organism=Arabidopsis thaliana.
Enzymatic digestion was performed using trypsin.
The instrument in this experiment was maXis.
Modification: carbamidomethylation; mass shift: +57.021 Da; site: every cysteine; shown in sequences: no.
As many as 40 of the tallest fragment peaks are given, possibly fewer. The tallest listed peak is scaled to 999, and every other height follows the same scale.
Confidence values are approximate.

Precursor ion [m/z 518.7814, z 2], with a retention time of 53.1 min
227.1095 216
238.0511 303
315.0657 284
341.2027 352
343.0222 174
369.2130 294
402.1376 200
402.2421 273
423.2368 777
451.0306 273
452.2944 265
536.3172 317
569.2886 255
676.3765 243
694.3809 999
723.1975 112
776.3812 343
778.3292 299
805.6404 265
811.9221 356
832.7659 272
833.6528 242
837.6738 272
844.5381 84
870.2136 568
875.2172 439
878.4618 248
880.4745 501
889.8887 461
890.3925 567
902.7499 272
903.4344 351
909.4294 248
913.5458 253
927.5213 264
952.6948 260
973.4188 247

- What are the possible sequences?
  GVWSALFTR [high]

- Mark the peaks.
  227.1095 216 unknown
238.0511 303 unknown
315.0657 284 unknown
341.2027 352 unknown
343.0222 174 unknown
369.2130 294 unknown
402.1376 200 unknown
402.2421 273 unknown
423.2368 777 y3
451.0306 273 unknown
452.2944 265 unknown
536.3172 317 y4
569.2886 255 unknown
676.3765 243 y6-H2O
694.3809 999 y6
723.1975 112 unknown
776.3812 343 unknown
778.3292 299 unknown
805.6404 265 unknown
811.9221 356 unknown
832.7659 272 unknown
833.6528 242 unknown
837.6738 272 unknown
844.5381 84 unknown
870.2136 568 unknown
875.2172 439 unknown
878.4618 248 unknown
880.4745 501 y7
889.8887 461 unknown
890.3925 567 unknown
902.7499 272 unknown
903.4344 351 unknown
909.4294 248 unknown
913.5458 253 unknown
927.5213 264 unknown
952.6948 260 unknown
973.4188 247 unknown

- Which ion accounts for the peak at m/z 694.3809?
  The annotation at m/z 694.3809 is y6, which stands for the last 6 residues (SALFTR), charge 1+.

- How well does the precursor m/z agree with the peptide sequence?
  The calculated m/z comes out at 518.7824, for an error of -1.8 ppm.

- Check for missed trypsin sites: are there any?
  Zero missed sites.

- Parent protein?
  Exportin-2 (CAS, Q9ZPY7), residues 771 to 779 (shared; other genes: 1).